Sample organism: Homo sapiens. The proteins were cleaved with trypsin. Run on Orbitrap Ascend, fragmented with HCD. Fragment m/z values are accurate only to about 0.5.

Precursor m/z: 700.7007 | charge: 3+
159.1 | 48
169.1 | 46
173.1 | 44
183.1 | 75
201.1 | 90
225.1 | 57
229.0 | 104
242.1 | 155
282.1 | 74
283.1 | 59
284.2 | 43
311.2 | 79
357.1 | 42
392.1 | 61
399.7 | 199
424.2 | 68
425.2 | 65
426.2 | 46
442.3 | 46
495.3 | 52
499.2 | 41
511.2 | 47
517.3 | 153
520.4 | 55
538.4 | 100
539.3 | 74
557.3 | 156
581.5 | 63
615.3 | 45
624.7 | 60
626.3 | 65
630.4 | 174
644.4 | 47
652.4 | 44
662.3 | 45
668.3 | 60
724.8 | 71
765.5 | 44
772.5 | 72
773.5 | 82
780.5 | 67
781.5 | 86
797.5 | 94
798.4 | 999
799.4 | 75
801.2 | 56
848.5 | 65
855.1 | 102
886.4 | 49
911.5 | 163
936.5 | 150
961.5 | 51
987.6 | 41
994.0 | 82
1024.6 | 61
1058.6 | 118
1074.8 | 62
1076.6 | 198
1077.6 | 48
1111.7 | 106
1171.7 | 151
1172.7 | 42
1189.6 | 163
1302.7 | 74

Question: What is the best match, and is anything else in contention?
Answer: LDYFLLSHSLLPALC[Carbamidomethyl]DSK[Label:13C(6)15N(2)] - 99%

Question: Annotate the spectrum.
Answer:
- 242.1: y2
- 357.1: y3
- 517.3: y4
- 630.4: y5
- 798.4: y7
- 399.7: y7++
- 911.5: y8
- 1024.6: y9
- 1111.7: y10
- 668.3: y12++
- 781.5: y14++
- 855.1: y15++
- 936.5: y16++
- 994.0: y17++
- 229.0: b2
- 392.1: b3
- 652.4: b5
- 765.5: b6
- 495.3: b8++
- 1076.6: b9
- 1189.6: b10
- 1302.7: b11
- 499.2: y4-H2O
- 780.5: y7-H2O
- 772.5: y14-H2O++
- 1058.6: b9-H2O
- 1171.7: b10-H2O
- 201.1: a2
- 961.5: a8
- 799.4: y7 M+1
- 1077.6: b9 M+1
- 1172.7: b10-H2O M+1